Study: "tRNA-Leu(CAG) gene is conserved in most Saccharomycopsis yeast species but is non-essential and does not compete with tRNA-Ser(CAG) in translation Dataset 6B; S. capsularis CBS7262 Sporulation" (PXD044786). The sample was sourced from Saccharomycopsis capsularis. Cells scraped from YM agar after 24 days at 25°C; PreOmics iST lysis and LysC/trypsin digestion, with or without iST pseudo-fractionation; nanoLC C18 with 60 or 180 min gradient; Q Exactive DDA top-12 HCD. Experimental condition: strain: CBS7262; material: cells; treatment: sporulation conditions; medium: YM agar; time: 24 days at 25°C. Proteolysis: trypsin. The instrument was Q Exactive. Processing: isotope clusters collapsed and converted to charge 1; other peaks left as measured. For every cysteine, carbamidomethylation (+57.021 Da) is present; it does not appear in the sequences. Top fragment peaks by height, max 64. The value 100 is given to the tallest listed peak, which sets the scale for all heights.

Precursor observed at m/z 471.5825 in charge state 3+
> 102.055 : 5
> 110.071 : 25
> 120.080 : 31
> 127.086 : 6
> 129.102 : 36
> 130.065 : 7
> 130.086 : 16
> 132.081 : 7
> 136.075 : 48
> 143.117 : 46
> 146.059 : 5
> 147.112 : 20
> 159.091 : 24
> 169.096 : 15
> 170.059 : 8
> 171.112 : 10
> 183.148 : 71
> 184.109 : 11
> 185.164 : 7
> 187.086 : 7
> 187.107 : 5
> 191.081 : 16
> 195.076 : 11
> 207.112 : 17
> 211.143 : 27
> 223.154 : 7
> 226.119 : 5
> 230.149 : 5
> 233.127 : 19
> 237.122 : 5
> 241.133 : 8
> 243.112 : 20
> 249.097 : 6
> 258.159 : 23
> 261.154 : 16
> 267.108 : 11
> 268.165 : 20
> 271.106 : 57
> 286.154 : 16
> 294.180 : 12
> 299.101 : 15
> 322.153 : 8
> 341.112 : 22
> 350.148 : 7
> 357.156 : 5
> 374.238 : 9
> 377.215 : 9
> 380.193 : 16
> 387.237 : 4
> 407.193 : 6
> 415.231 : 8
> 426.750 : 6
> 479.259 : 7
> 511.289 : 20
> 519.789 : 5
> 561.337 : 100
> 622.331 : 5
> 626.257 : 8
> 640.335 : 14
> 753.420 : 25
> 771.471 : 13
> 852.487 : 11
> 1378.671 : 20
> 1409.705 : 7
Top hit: NPYWVLEHINK
Conf.: near certain
Also possible: none close
Modified residues: none
Precursor mass error: +0.6 ppm
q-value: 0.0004
Protein match: Endonuclease (DASC09_031080, A0AAV5QLX7)
Position in protein: 96-106
Order taken from the database: N1-Y3
Fragment ions:
> 102.055 : 5 <imm. E>
> 110.071 : 25 <imm. H>
> 120.080 : 31 <?>
> 127.086 : 6 <?>
> 129.102 : 36 <y1-H2O>
> 130.065 : 7 <?>
> 130.086 : 16 <y1-NH3>
> 132.081 : 7 <?>
> 136.075 : 48 <imm. Y>
> 143.117 : 46 <?>
> 146.059 : 5 <?>
> 147.112 : 20 <y1>
> 159.091 : 24 <imm. W>
> 169.096 : 15 <?>
> 170.059 : 8 <?>
> 171.112 : 10 <?>
> 183.148 : 71 <?>
> 184.109 : 11 <a2>
> 185.164 : 7 <?>
> 187.086 : 7 <?>
> 187.107 : 5 <?>
> 191.081 : 16 <?>
> 195.076 : 11 <b2-NH3>
> 207.112 : 17 <?>
> 211.143 : 27 <?>
> 223.154 : 7 <?>
> 226.119 : 5 <?>
> 230.149 : 5 <?>
> 233.127 : 19 <?>
> 237.122 : 5 <?>
> 241.133 : 8 <?>
> 243.112 : 20 <?>
> 249.097 : 6 <?>
> 258.159 : 23 <?>
> 261.154 : 16 <y2>
> 267.108 : 11 <?>
> 268.165 : 20 <?>
> 271.106 : 57 <?>
> 286.154 : 16 <?>
> 294.180 : 12 <?>
> 299.101 : 15 <?>
> 322.153 : 8 <?>
> 341.112 : 22 <?>
> 350.148 : 7 <?>
> 357.156 : 5 <b3-H2O>
> 374.238 : 9 <y3>
> 377.215 : 9 <y6(2+)>
> 380.193 : 16 <internal LEH>
> 387.237 : 4 <?>
> 407.193 : 6 <?>
> 415.231 : 8 <?>
> 426.750 : 6 <y7(2+)>
> 479.259 : 7 <internal VLEH>
> 511.289 : 20 <y4>
> 519.789 : 5 <y8(2+)>
> 561.337 : 100 <?>
> 622.331 : 5 <y5-H2O>
> 626.257 : 8 <?>
> 640.335 : 14 <y5>
> 753.420 : 25 <y6>
> 771.471 : 13 <?>
> 852.487 : 11 <y7>
> 1378.671 : 20 <?>
> 1409.705 : 7 <?>